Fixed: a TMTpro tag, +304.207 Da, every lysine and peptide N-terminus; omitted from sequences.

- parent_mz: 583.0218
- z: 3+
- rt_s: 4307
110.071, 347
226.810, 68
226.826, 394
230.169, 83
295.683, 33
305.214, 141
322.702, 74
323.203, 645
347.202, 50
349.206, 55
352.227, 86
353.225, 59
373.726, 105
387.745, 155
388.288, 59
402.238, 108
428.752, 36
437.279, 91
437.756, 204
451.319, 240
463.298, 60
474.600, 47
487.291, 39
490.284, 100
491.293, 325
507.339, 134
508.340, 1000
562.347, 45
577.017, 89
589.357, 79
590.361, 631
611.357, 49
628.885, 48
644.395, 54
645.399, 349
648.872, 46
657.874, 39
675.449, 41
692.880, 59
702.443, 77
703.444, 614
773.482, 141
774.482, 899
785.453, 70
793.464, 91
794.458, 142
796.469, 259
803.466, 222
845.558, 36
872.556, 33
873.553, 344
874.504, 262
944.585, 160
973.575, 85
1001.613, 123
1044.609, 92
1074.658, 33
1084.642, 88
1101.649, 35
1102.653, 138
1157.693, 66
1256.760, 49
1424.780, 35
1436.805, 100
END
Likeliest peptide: WVLAVAGTHGK, confident
Mods: only the fixed ones
Calculated mass: 1746.0438 Da
Error: -0.1 ppm
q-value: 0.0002
Measured neutral mass: 1746.044 Da
Annotation: 451.319 (y1), 508.340 (y2), 645.399 (y3), 323.203 (y3^2), 373.726 (y4^2), 803.466 (y5), 402.238 (y5^2), 874.504 (y6), 437.756 (y6^2), 973.575 (y7), 487.291 (y7^2), 1044.609 (y8), 1157.693 (y9), 1256.760 (y10), 628.885 (y10^2), 491.293 (b1), 590.361 (b2), 703.444 (b3), 774.482 (b4), 873.553 (b5), 944.585 (b6), 1001.613 (b7), 1102.653 (b8), 648.872 (b10^2), 785.453 (y5-18), 428.752 (y6-18^2), 1084.642 (b8-18), 611.357 (b9-18^2), 463.298 (a1), 675.449 (a3), 845.558 (a5), 1074.658 (a8), 577.017 (parent-18^3), 110.071 (Imm-H), 305.214 (cleaved tag)

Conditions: The proteins were cleaved with trypsin. MS used: Orbitrap Fusion Lumos.